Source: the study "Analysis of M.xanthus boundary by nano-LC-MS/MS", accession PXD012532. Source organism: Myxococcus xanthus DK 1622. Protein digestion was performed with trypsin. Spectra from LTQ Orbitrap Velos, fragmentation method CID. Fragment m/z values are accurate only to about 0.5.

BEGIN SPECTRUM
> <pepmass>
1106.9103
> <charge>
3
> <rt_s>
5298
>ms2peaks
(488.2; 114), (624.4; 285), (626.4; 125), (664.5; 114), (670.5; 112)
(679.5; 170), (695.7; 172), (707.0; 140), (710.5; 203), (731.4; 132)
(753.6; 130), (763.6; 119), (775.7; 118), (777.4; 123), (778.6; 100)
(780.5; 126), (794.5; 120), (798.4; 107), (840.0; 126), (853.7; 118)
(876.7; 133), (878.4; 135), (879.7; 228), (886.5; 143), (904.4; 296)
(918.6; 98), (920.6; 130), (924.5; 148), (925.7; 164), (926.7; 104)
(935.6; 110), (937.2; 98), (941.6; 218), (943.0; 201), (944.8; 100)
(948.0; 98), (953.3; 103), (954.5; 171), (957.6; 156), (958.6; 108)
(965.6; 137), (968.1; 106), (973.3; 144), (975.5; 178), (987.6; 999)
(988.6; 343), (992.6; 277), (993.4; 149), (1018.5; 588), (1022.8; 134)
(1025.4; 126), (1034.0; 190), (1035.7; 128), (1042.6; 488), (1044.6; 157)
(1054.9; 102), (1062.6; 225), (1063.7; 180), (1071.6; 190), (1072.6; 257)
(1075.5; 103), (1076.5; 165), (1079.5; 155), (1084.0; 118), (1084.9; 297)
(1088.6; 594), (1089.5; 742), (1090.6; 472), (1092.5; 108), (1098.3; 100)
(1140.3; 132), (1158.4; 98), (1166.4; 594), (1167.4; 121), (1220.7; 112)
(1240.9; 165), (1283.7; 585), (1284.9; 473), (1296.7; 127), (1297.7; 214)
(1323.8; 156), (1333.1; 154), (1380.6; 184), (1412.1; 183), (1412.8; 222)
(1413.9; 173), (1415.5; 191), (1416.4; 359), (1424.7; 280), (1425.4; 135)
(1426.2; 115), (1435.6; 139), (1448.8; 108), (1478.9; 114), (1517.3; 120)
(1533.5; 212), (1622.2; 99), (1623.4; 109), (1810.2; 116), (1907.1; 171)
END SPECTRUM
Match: ASQALGQALTVLDR[+0.9840]PVEGVEPAQPGDTEPPFK
ID confidence: outside chance, 30%
Next best: another sequence or form, favoured, 70%
Precursor neutral mass: 3317.709 Da
Ions assigned:
488.2 → y4
987.6 → y9
1283.7 → y12
1412.8 → y13
707.0 → y13++
1140.3 → y21++
1296.7 → y24++
1424.7 → y27++
941.6 → b10
1907.1 → b19
1018.5 → b20++
1166.4 → b23++
1416.4 → b28++
710.5 → b8-NH3
988.6 → y9 M+1
1284.9 → y12 M+1
1413.9 → y13 M+1